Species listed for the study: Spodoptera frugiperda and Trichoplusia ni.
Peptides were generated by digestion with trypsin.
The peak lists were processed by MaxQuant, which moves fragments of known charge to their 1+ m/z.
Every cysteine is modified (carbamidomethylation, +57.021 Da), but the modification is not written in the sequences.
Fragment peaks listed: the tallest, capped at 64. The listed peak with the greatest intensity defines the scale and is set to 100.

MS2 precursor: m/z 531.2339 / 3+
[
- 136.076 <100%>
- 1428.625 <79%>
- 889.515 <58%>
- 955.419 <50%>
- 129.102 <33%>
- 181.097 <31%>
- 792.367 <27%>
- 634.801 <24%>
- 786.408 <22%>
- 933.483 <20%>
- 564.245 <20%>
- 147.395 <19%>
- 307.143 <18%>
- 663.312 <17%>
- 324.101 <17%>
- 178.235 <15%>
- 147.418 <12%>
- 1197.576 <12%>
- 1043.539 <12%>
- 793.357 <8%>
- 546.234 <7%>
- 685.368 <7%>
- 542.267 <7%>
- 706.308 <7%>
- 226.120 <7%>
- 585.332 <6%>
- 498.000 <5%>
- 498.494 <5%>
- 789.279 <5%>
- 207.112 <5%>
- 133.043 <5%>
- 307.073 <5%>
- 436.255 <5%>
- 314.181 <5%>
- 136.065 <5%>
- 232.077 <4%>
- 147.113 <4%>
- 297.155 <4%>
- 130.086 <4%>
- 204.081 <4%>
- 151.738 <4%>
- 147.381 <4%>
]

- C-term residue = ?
  Lysine, i.e. K.

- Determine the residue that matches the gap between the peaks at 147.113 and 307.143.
  Subtraction gives 160.030, which matches the residue mass of cysteine (C) with carbamidomethylation (160.031).

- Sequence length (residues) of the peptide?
  12 residues long.

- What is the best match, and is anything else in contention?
  YCANKYEVEQCK
Confidence: 0.99

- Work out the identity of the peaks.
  {"129.102": "y1-H2O", "130.086": "y1-NH3", "133.043": "C(cam) immonium", "136.076": "Y immonium", "147.113": "y1", "204.081": "int. CA-CO", "232.077": "int. CA", "307.143": "y2", "314.181": "int. ANK", "324.101": "b2", "542.267": "y8 2+", "546.234": "y4-H2O", "564.245": "y4", "634.801": "y10 2+", "663.312": "y5", "706.308": "y11-NH3 2+", "955.419": "y7", "1428.625": "y11"}

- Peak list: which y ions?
  y1, y2, y4, y5, y7, y8, y10 and y11.

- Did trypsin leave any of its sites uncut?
  1, located after K5.